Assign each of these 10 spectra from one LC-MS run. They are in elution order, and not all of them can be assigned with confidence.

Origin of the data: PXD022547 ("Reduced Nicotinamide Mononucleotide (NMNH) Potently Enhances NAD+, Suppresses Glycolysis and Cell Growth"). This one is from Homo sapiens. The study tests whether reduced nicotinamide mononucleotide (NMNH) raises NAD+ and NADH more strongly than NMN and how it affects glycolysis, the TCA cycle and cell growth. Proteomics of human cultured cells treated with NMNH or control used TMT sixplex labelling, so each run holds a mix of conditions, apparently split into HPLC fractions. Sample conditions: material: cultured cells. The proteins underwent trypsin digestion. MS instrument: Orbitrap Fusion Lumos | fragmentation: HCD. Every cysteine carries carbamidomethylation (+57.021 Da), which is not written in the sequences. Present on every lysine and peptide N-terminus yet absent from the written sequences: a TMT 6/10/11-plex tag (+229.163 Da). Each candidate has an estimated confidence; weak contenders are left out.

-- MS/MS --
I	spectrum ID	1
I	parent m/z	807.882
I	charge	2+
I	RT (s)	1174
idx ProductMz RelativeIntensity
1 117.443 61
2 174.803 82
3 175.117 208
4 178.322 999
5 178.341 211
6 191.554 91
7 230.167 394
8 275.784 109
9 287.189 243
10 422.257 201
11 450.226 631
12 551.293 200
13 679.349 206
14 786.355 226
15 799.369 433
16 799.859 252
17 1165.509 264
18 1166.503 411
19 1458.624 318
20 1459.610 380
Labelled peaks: 175.12 -> y1+ +R, 450.23 -> y4+ +TSS, 1165.51 -> y10+, 287.19 -> b1+ +G, 551.29 -> b3+ +YT, 679.35 -> b4+ +Q, 422.26 -> a2+, 799.37 -> parent-NH3++, 230.17 -> whole tag
Candidate peptides: {"GYTQENQDTSSR": "90%"}
PTMs: only the fixed ones; Intensity explained: 47%

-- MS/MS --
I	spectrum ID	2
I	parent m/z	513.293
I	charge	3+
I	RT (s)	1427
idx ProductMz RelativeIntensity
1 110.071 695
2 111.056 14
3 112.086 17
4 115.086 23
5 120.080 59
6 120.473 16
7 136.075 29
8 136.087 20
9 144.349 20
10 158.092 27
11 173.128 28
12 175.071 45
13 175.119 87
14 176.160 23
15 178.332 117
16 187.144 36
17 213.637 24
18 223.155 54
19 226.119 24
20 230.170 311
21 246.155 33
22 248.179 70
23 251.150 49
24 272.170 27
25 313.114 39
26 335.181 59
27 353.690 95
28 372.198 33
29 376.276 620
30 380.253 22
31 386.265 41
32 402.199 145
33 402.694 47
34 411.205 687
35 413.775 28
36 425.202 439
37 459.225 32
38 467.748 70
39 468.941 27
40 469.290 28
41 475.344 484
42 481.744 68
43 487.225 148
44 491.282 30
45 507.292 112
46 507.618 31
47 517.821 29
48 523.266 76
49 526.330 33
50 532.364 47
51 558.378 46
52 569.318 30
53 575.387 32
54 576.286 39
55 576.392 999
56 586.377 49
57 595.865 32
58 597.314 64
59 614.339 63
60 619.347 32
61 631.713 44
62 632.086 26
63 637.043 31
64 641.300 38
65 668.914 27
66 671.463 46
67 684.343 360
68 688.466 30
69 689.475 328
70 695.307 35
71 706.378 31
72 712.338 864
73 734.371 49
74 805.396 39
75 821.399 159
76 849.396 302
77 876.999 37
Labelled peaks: -
Candidate peptides: unassigned

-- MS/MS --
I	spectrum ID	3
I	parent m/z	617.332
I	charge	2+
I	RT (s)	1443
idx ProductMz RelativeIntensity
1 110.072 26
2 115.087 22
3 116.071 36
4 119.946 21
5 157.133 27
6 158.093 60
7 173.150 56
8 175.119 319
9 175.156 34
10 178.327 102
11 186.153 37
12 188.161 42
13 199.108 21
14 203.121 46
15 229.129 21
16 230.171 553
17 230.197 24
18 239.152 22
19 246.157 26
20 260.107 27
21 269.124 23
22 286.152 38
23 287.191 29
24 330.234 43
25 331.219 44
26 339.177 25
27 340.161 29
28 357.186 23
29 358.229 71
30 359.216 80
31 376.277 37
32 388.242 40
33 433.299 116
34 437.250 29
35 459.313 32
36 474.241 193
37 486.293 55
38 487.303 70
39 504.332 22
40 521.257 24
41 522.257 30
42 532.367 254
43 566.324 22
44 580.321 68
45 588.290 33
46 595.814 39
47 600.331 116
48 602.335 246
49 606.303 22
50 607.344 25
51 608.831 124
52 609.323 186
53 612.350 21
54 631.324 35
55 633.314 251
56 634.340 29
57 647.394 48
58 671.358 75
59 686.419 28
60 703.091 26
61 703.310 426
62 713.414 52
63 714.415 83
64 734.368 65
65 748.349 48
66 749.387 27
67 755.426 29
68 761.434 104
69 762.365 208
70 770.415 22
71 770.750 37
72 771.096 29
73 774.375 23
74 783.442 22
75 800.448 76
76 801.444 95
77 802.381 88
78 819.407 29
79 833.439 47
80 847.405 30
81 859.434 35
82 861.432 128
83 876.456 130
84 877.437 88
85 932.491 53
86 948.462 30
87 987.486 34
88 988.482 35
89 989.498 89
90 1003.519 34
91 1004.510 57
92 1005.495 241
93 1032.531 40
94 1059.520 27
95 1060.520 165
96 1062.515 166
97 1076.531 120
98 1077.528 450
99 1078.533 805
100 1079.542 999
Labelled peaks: 175.12 -> y1+ +R, 521.26 -> y4+ +SMQ, 634.34 -> y5+ +I, 358.23 -> b1+ +Q, 486.29 -> b2+ +Q, 600.33 -> b3+ +N, 713.41 -> b4+ +I, 800.45 -> b5+ +S, 158.09 -> y1-NH3+, 286.15 -> y2-NH3+, 330.23 -> a1+, 230.17 -> whole tag
Candidate peptides: {"QQNISMQR": "65%"}

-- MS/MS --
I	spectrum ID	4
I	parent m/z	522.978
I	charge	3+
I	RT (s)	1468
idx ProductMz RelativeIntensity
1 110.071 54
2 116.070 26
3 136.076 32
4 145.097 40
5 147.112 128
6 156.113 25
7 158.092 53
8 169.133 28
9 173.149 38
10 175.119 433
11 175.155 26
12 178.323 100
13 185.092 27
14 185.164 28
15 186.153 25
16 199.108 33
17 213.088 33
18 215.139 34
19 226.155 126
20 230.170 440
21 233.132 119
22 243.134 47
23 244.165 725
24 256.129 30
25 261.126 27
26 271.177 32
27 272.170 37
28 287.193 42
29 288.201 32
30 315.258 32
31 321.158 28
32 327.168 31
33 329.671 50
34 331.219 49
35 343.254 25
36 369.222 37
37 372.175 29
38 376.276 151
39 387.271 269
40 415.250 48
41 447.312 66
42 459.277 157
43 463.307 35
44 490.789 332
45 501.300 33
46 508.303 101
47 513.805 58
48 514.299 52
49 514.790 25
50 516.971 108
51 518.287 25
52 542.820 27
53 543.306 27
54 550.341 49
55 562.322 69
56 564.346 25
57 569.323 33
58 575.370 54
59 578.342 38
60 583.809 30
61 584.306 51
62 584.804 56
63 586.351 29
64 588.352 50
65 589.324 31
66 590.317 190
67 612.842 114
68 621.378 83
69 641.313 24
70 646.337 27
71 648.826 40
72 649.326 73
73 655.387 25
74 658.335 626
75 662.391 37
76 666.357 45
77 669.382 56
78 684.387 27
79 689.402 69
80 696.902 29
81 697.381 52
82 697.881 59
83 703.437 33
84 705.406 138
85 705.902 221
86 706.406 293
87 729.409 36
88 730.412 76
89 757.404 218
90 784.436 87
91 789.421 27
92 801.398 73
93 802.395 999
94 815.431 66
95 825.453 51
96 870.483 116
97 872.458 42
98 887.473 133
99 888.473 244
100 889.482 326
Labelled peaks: -
Candidate peptides: unknown
Several fragments fit a peptide of similar m/z: GQQDVLR (2+, m/z 522.80): 175.12 -> y1+, 288.20 -> y2+, 387.27 -> y3+, 415.25 -> b2+, 543.31 -> b3+, 658.34 -> b4+, 757.40 -> b5+, 870.48 -> b6+

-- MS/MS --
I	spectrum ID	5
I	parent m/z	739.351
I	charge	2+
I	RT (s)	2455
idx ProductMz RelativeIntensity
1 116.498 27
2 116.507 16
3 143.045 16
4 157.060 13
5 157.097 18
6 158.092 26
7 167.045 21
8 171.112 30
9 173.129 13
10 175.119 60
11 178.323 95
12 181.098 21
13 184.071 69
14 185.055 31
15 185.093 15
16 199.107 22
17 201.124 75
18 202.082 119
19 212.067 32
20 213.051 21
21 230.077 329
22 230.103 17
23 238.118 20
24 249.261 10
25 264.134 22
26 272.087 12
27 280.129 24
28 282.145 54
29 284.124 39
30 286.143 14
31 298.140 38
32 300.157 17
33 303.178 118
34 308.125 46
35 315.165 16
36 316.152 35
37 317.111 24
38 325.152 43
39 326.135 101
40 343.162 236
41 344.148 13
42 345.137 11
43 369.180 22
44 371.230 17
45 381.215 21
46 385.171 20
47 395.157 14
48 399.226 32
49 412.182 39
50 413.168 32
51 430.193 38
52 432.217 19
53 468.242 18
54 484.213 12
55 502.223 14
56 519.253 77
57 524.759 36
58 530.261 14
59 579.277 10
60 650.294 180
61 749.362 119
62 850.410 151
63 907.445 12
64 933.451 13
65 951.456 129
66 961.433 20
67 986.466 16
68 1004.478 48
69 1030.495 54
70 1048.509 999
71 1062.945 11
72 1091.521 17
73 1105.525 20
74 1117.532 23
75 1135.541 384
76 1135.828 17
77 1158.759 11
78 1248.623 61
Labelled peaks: -
Candidate peptides: no peptide assigned

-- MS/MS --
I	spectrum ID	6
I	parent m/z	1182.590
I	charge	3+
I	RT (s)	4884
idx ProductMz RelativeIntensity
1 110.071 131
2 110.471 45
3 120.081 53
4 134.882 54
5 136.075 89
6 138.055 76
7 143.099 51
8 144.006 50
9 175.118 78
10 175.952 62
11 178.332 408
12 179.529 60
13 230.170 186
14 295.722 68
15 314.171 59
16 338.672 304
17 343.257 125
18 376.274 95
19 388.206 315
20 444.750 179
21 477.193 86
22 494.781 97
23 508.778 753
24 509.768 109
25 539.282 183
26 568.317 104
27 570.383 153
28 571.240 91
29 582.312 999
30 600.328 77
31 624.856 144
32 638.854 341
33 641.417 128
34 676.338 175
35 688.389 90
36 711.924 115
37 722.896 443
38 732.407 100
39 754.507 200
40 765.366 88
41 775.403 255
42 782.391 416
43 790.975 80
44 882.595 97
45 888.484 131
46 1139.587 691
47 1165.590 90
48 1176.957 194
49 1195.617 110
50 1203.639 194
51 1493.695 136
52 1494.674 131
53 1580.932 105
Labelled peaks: -
Candidate peptides: none found

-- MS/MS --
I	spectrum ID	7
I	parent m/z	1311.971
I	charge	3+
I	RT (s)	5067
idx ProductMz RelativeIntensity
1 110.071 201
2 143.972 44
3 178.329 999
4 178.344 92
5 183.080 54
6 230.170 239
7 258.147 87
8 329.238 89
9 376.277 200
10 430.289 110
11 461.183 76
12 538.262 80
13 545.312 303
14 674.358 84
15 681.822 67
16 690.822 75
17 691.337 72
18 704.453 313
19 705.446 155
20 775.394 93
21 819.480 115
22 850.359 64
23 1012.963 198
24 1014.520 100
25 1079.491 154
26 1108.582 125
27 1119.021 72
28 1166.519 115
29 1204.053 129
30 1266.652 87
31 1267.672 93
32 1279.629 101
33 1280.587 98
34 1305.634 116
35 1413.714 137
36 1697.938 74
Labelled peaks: -
Candidate peptides: not identified

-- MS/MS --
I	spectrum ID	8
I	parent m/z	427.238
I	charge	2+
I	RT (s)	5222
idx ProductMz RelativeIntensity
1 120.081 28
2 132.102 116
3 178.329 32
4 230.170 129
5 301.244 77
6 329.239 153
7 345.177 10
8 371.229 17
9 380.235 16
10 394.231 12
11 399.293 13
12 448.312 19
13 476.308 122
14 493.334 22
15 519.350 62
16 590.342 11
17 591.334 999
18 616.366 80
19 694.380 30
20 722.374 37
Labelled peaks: -
Candidate peptides: no reliable match

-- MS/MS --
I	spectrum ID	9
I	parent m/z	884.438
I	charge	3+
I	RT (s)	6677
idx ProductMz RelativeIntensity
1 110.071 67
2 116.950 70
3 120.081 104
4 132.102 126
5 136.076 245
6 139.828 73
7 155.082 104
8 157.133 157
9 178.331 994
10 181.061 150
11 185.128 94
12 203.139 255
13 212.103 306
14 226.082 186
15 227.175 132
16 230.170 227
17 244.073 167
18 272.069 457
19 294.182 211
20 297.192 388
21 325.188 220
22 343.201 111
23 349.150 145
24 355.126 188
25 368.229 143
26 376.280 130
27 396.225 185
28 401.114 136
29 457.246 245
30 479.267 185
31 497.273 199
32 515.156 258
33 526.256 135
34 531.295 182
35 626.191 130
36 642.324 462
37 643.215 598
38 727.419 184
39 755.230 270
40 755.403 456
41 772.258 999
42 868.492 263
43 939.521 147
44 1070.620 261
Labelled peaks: -
Candidate peptides: no confident match

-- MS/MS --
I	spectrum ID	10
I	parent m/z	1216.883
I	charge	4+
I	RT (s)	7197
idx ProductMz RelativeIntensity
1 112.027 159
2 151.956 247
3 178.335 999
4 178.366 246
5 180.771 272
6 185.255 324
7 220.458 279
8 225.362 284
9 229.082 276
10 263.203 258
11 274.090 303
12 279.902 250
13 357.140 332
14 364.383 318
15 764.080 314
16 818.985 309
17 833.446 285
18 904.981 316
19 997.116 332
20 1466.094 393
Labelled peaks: -
Candidate peptides: unknown